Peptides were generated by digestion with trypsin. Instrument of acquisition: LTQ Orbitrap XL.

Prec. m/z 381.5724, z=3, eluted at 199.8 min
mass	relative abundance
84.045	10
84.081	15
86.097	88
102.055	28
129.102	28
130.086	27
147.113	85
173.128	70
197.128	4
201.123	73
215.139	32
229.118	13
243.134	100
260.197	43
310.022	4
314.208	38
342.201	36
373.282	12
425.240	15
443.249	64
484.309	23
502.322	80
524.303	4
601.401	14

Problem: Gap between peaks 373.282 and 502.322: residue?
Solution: Between the peaks lies a gap of 129.040, matching glutamate (E), for which the residue mass is 129.043.

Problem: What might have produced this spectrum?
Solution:
#1 TVLEVVELIK [high]

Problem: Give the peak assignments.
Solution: 84.045 is E-H2O immonium | 84.081 is K-NH3 immonium | 86.097 is L/I immonium | 102.055 is E immonium | 129.102 is y1-H2O | 130.086 is y1-NH3 | 147.113 is y1 | 173.128 is a2 | 201.123 is b2 | 215.139 is int. LE-CO | 229.118 is int. EV | 243.134 is int. LE | 260.197 is y2 | 314.208 is b3 | 342.201 is int. VLE | 373.282 is y3 | 425.240 is b4-H2O | 443.249 is b4 | 484.309 is y4-H2O | 502.322 is y4 | 524.303 is b5-H2O

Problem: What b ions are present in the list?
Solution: b2, b3 and b4.

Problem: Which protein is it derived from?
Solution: Large ribosomal subunit protein bL12 (rplL, P0A157), residues 16 to 25.